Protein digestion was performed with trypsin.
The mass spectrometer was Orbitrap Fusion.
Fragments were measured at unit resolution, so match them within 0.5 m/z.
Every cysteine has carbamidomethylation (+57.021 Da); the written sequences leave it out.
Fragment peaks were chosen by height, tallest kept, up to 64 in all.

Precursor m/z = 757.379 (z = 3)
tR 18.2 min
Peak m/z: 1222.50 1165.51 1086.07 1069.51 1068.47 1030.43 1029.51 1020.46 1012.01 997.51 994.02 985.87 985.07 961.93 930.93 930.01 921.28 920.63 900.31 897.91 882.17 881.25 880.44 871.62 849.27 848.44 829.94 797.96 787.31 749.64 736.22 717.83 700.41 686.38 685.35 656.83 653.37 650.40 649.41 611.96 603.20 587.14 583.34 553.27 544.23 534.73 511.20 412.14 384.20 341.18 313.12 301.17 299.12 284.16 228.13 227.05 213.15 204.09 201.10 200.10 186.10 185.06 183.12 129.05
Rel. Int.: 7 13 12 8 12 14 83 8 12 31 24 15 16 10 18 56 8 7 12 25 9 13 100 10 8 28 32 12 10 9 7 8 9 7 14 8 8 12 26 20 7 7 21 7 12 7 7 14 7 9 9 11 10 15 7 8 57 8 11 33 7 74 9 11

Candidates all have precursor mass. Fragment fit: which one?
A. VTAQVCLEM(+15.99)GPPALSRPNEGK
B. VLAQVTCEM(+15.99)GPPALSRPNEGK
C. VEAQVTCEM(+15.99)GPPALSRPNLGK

B fits best.

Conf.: near certain
Annotation: 204.09 y2; 544.23 y5; 700.41 y6; 787.31 y7; 900.31 y8; 1068.47 y10; 534.73 y10++; 1165.51 y11; 583.34 y11++; 1222.50 y12; 611.96 y12++; 685.35 y13++; 749.64 y14++; 829.94 y15++; 880.44 y16++; 587.14 y16+++; 930.01 y17++; 994.02 y18++; 1029.51 y19++; 1086.07 y20++; 213.15 b2; 284.16 b3; 412.14 b4; 511.20 b5; 553.27 b10++; 129.05 y1-H2O; 985.07 y18-H2O++; 185.06 a2; 384.20 a4; 1020.46 y19-H2O++ or a9; 1069.51 y10 13C